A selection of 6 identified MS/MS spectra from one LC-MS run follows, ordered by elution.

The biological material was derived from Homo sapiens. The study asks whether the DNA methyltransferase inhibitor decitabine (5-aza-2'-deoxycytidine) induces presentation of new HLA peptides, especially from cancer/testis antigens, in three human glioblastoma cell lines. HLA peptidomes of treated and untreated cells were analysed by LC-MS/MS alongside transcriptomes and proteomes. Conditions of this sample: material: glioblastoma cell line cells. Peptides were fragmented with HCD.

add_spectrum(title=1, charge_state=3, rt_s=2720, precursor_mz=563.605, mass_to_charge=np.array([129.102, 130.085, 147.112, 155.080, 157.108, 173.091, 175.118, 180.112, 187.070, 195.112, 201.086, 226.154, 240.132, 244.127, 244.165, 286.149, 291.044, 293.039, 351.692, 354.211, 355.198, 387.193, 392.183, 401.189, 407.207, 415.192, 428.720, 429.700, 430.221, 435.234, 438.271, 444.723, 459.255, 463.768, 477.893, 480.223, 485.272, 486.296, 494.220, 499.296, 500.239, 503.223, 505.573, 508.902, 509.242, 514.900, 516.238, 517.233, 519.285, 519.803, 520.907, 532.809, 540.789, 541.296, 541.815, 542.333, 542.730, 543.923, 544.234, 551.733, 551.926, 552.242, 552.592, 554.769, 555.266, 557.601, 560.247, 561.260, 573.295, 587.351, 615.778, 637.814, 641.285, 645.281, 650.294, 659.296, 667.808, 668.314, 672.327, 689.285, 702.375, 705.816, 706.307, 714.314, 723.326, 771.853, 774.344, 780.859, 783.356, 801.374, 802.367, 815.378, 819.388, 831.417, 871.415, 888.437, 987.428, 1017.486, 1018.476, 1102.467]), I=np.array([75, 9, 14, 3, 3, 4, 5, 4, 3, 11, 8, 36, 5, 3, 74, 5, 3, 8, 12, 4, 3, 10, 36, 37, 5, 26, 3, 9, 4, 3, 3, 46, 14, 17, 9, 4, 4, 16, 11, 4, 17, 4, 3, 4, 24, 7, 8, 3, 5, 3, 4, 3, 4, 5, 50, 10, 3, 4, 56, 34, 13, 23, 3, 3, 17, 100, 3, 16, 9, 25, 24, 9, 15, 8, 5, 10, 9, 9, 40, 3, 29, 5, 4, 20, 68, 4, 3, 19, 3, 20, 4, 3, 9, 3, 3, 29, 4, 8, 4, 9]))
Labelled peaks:
* 129.102 = y1-H2O
* 130.085 = y1-NH3
* 147.112 = y1
* 187.070 = int EG
* 226.154 = y2-H2O
* 244.127 = int DK
* 244.165 = y2
* 286.149 = b2
* 351.692 = y6^2+
* 354.211 = y3-H2O
* 355.198 = y3-NH3
* 387.193 = a3
* 392.183 = b6-H2O^2+
* 401.189 = b6^2+
* 407.207 = y7-H2O^2+
* 415.192 = b3
* 429.700 = b7^2+
* 444.723 = y8^2+
* 459.255 = y4
* 494.220 = b8^2+
* 500.239 = y9-H2O^2+
* 509.242 = y9^2+
* 516.238 = a4
* 542.730 = b9-H2O^2+
* 544.234 = b4
* 551.733 = b9^2+
* 557.601 = precursor-H2O^3+
* 573.295 = y10^2+
* 587.351 = y5
* 615.778 = b10^2+
* 637.814 = y11^2+
* 650.294 = b11-H2O^2+
* 659.296 = b11^2+
* 672.327 = b5
* 702.375 = y6
* 714.314 = b12-H2O^2+
* 723.326 = b12^2+
* 771.853 = b13^2+
* 783.356 = b6-H2O
* 801.374 = b6
* 831.417 = y7
* 871.415 = y8-NH3
* 888.437 = y8
* 987.428 = b8
* 1017.486 = y9
* 1102.467 = b9
Call: REEEKEGEDKSQPK (prob. 0.99)
Intensity explained: 71%
Order not shown by the fragments: R1-E2

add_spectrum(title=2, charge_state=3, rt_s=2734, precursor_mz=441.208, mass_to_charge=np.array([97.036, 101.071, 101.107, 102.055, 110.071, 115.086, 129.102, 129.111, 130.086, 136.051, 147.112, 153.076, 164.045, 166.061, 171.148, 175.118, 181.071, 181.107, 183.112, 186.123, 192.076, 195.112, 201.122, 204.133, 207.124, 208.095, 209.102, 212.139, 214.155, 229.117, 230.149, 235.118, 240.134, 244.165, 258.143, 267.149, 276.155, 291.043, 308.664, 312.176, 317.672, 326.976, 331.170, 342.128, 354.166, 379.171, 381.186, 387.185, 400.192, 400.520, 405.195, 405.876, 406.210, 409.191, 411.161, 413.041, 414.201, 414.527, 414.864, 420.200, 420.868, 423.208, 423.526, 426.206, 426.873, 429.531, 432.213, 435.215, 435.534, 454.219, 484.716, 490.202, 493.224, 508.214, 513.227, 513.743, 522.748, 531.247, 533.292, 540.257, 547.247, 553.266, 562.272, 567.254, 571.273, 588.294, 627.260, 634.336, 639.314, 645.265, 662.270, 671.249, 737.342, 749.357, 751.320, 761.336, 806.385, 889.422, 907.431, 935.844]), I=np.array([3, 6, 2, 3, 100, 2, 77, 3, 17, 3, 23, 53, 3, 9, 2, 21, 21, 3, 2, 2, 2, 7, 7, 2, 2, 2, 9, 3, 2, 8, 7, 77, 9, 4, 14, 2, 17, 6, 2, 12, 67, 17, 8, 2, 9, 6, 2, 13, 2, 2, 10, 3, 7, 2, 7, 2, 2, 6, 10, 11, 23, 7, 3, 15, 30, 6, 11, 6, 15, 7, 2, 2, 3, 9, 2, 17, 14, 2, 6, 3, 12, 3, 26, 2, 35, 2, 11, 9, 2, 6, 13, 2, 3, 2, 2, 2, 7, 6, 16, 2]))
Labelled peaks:
* 101.107 = K immonium
* 102.055 = E immonium
* 110.071 = H immonium
* 129.102 = y1-H2O
* 130.086 = y1-NH3
* 147.112 = y1
* 153.076 = a1
* 181.071 = b1
* 207.124 = int PH-CO
* 208.095 = b3^2+
* 212.139 = int TK-H2O
* 230.149 = int TK
* 235.118 = int PH
* 258.143 = y2-H2O
* 267.149 = y4^2+
* 276.155 = y2
* 308.664 = y5-H2O^2+
* 317.672 = y5^2+
* 381.186 = y10^3+
* 387.185 = a3
* 405.195 = y3
* 411.161 = int HTGD
* 435.534 = precursor-NH3^3+
* 454.219 = y8^2+
* 508.214 = int PHTGD
* 513.743 = y9-H2O^2+
* 522.748 = y9^2+
* 533.292 = y4
* 562.272 = y10-H2O^2+
* 571.273 = y10^2+
* 634.336 = y5
* 749.357 = y6
* 806.385 = y7
* 889.422 = y8-H2O
* 907.431 = y8
Call: [Carbamyl]-HPHTGDTKEEK (prob. 0.99)
Intensity explained: 63%
Order not shown by the fragments: none

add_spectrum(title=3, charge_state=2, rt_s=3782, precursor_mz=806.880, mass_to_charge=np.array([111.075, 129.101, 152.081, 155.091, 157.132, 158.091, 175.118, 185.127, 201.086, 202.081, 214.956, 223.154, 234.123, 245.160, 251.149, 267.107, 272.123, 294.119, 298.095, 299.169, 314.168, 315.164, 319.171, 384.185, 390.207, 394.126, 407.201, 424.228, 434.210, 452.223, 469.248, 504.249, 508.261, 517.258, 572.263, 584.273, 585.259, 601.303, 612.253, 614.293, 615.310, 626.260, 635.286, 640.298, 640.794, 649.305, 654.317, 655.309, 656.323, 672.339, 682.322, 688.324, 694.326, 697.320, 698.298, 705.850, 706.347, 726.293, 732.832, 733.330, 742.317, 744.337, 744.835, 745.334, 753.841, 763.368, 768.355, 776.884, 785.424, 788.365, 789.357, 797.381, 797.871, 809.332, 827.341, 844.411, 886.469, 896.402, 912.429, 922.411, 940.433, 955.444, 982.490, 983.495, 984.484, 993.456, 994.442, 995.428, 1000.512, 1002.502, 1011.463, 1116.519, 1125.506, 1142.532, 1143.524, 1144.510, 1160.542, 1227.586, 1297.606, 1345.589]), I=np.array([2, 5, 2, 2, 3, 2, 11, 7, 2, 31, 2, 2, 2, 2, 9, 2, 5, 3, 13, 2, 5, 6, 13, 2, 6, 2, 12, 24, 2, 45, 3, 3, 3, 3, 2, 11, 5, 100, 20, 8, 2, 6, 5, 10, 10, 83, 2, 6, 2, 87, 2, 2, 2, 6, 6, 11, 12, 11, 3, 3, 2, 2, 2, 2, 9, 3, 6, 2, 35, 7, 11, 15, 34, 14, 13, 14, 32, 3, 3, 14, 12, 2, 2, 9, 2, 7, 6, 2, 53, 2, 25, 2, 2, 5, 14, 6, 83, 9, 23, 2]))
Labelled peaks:
* 157.132 = int IA-CO
* 158.091 = y1-NH3
* 175.118 = y1
* 185.127 = int IA
* 202.081 = b2
* 223.154 = int IH-CO
* 251.149 = int IH
* 298.095 = int HC[Carbamidomethyl]
* 315.164 = b3
* 319.171 = y3
* 390.207 = y4
* 424.228 = a4
* 434.210 = b4-H2O
* 452.223 = b4
* 504.249 = y5
* 572.263 = y11-NH3^2+
* 584.273 = y6-NH3
* 601.303 = y6
* 612.253 = b5
* 640.298 = y12-H2O^2+
* 640.794 = y12-NH3^2+
* 649.305 = y12^2+
* 655.309 = y7-NH3
* 672.339 = y7
* 698.298 = a6
* 705.850 = y13^2+
* 706.347 = y13^2+ M+1
* 726.293 = b6
* 785.424 = y8
* 797.381 = precursor-H2O^2+
* 797.871 = precursor-NH3^2+
* 809.332 = b7-H2O
* 827.341 = b7
* 886.469 = y9
* 912.429 = a8
* 922.411 = b8-H2O
* 940.433 = b8
* 983.495 = y10-NH3
* 993.456 = b9-H2O
* 994.442 = b9-NH3
* 1000.512 = y10
* 1011.463 = b9
* 1142.532 = y11-H2O
* 1143.524 = y11-NH3
* 1160.542 = y11
* 1297.606 = y12
Call: SNIHC[Carbamidomethyl]NTIAPNAGSR picked at isotope +1 (prob. 0.90)
Intensity explained: 82%
Order not shown by the fragments: S1-N2, G13-S14

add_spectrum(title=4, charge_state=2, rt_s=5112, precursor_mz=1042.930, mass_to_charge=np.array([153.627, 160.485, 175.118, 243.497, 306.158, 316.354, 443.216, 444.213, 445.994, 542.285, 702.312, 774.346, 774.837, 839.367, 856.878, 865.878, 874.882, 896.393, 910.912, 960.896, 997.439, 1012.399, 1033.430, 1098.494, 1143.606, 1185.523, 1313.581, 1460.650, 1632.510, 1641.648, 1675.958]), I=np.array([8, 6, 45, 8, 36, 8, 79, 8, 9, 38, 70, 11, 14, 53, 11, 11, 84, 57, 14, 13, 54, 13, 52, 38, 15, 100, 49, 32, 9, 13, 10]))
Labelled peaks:
* 175.118 = y1
* 306.158 = y2
* 443.216 = y3
* 542.285 = y4
* 702.312 = y5
* 774.346 = y13^2+
* 839.367 = y6
* 865.878 = y16-H2O^2+
* 874.882 = y16^2+
* 896.393 = y7
* 960.896 = y18^2+
* 997.439 = y8
* 1033.430 = precursor-H2O^2+
* 1098.494 = y9
* 1185.523 = y10
* 1313.581 = y11
* 1460.650 = y12
* 1641.648 = b16
Call: YGDGGSSFQSTTGHC[Carbamidomethyl]VHMR picked at isotope +1 (prob. 0.90)
Intensity explained: 86%
Order not shown by the fragments: G2-D3, G4-S6

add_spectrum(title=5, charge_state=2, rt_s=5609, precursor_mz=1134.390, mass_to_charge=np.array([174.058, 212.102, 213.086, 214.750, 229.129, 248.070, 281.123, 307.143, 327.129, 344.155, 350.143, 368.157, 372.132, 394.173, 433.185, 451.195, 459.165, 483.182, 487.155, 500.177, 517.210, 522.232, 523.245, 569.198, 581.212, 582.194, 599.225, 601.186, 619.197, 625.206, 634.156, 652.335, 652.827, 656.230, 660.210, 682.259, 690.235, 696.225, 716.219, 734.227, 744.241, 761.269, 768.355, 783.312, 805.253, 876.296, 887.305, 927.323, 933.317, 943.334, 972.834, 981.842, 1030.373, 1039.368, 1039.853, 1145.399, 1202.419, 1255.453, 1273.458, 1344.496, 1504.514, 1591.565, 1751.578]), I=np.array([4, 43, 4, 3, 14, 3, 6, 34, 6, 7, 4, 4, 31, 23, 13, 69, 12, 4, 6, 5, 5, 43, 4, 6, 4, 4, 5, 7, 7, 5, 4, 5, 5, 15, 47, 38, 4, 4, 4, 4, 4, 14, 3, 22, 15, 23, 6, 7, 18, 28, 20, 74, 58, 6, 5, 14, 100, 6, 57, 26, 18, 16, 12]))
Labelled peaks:
* 212.102 = int PN
* 213.086 = int DP
* 248.070 = int C[Carbamidomethyl]S
* 307.143 = y2
* 327.129 = int DPN
* 372.132 = int PNC[Carbamidomethyl]
* 394.173 = y3
* 433.185 = y4-H2O
* 451.195 = y4
* 459.165 = int PNC[Carbamidomethyl]S
* 487.155 = int DPNC[Carbamidomethyl]
* 522.232 = y5
* 619.197 = int PNC[Carbamidomethyl]SC[Carbamidomethyl]
* 682.259 = y6
* 690.235 = int PNC[Carbamidomethyl]SC[Carbamidomethyl]A
* 783.312 = y7
* 876.296 = y16^2+
* 933.317 = y17^2+
* 943.334 = y8
* 972.834 = y18-H2O^2+
* 981.842 = y18^2+
* 1030.373 = y9
* 1039.368 = y19^2+
* 1145.399 = y10
* 1202.419 = y11
* 1255.453 = y12-H2O
* 1273.458 = y12
* 1344.496 = y13
* 1504.514 = y14
* 1591.565 = y15
* 1751.578 = y16
Call: [Carbamyl]-M[Oxidation]DPNC[Carbamidomethyl]SC[Carbamidomethyl]AAGDSC[Carbamidomethyl]TC[Carbamidomethyl]AGSC[Carbamidomethyl]K (prob. 0.90)
Intensity explained: 78%
Order not shown by the fragments: C19-K20

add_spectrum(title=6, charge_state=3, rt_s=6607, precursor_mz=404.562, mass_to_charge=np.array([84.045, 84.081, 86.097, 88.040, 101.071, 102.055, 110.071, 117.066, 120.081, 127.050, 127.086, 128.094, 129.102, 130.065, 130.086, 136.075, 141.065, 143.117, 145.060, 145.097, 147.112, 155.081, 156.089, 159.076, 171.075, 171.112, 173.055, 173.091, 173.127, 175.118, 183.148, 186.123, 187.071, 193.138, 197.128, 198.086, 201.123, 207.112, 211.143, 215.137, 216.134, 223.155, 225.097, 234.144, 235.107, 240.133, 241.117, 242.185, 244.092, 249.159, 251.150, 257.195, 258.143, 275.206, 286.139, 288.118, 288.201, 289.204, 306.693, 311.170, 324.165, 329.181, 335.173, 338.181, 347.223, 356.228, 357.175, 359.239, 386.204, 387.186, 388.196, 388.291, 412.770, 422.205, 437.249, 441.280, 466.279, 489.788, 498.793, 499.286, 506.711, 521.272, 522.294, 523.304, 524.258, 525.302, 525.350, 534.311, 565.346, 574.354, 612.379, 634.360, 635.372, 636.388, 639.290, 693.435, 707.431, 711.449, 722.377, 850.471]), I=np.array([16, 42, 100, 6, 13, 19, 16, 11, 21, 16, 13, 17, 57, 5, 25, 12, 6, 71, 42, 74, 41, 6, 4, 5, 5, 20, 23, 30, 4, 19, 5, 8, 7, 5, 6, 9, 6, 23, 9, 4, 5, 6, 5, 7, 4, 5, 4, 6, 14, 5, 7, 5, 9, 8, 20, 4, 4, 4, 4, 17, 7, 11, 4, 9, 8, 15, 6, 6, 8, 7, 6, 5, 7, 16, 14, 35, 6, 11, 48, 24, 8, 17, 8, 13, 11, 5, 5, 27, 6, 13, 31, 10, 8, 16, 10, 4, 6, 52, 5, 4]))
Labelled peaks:
* 84.081 = K-NH3 immonium
* 86.097 = L/I immonium
* 88.040 = D immonium
* 110.071 = H immonium
* 117.066 = a1
* 129.102 = y1-H2O
* 130.086 = y1-NH3
* 145.060 = b1
* 147.112 = y1
* 198.086 = b2-H2O
* 244.092 = int ADG
* 257.195 = y2-H2O
* 275.206 = y2
* 286.139 = int DGI
* 306.693 = y5^2+
* 324.165 = int VSH
* 338.181 = int SHL
* 347.223 = y6-H2O^2+
* 356.228 = y6^2+
* 357.175 = int ADGI
* 388.291 = y3
* 412.770 = y7^2+
* 437.249 = int IVSH
* 441.280 = y8^2+
* 489.788 = y9-H2O^2+
* 498.793 = y9^2+
* 525.302 = y10-H2O^2+
* 525.350 = y4
* 534.311 = y10^2+
* 612.379 = y5
* 693.435 = y6-H2O
* 711.449 = y6
Call: [Carbamyl]-TADGIVSHLKK (prob. 0.99)
Intensity explained: 47%
Order not shown by the fragments: none